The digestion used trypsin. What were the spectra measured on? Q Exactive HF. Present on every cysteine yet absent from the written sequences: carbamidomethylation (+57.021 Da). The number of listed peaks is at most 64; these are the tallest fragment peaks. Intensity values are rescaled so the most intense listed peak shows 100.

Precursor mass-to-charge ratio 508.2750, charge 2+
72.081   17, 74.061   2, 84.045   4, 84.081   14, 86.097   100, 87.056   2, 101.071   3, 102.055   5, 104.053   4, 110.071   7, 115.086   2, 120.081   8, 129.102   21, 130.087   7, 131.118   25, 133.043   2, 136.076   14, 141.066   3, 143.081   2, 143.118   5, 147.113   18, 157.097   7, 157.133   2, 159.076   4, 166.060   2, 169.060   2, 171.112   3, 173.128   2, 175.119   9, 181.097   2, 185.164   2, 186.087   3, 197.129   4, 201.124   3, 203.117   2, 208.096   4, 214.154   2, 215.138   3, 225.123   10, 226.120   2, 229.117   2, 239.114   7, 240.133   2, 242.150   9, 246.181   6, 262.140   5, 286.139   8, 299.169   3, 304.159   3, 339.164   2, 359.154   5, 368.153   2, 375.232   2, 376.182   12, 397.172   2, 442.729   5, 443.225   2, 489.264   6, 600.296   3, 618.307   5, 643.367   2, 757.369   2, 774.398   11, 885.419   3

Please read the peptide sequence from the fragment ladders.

The precursor's neutral mass is 1014.535 Da, given m/z 508.2750 and charge 2+.

y ladder, read from the C-terminal end, beginning with water plus a proton (19.018):
y1 147.113: +128.095 = K
y2 262.140: +115.027 = D
y3 376.182: +114.042 = N
y4 489.264: +113.082 = L/I
y5 618.307: +129.043 = E
y 774.398: +156.091 = a mass that would fit R, or G + V
From the last y ion up to MH+: 241.14 = a mass that would fit L/I + Q

Series: b; read from: N-terminus; start: a proton (1.007):
b2 242.150: +241.143 = a mass that would fit L/I + Q
b3 299.169: +57.019 = G

Given the precursor mass, the b ion at 299.169 and the y ion at 618.307 break bonds that are 99.07 apart: V

These steps get as far as <gap 241.143>GVELNDK, leaving the gaps open. Any L could be I.

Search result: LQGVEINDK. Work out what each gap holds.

LQ accounts for the 241.143 gap (calc. 241.143).
Total: 1014.535 Da calculated, 1014.535 Da from the precursor.

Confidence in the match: 0.99
Peaks accounted for:
* 147.113 = y(1)
* 262.140 = y(2)
* 376.182 = y(3)
* 489.264 = y(4)
* 618.307 = y(5)
* 774.398 = y(7)
* 242.150 = b(2)
* 299.169 = b(3)
* 129.102 = y(1)-18
* 130.087 = y(1)-17
* 359.154 = y(3)-17
* 600.296 = y(5)-18
* 757.369 = y(7)-17
* 442.729 = y(8)-18^2+
* 225.123 = b(2)-17
* 214.154 = a(2)
* 157.097 = internal-GV
* 186.087 = internal-QG
* 201.124 = internal-VE-28
* 229.117 = internal-VE
* 286.139 = internal-GVE
* 72.081 = imm(V)
* 84.045 = imm(E-18)
* 84.081 = imm(K-17)
* 86.097 = imm(L/I)
* 87.056 = imm(N)
* 101.071 = imm(Q)
* 102.055 = imm(E)